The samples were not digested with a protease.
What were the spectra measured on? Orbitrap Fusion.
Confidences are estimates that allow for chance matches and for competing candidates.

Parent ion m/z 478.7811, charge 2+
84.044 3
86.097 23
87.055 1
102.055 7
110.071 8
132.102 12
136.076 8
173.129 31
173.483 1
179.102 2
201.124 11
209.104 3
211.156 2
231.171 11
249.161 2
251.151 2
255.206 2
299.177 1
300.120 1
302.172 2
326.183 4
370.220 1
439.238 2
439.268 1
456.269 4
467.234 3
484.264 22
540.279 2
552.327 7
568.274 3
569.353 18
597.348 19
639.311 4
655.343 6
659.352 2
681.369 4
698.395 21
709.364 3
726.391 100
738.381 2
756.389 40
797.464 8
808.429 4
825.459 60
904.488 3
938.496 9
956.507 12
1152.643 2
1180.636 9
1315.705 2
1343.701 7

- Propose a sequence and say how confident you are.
  RVGGNIEVL
Match confidence: 0.99

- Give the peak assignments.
  84.044 is E-H2O immonium, 86.097 is L/I immonium, 87.055 is N immonium, 102.055 is E immonium, 132.102 is y1, 231.171 is y2, 299.177 is b6(2+), 370.220 is b4, 456.269 is a5, 467.234 is b5-NH3, 484.264 is b5, 569.353 is a6, 597.348 is b6, 698.395 is a7, 709.364 is b7-NH3, 726.391 is b7, 797.464 is a8, 808.429 is b8-NH3, 825.459 is b8
Probably co-isolated: SITSELHAV/2 at m/z 478.76, with 201.124 is b2, 302.172 is b3, 326.183 is y3, 439.268 is y4, 655.343 is y6, 756.389 is y7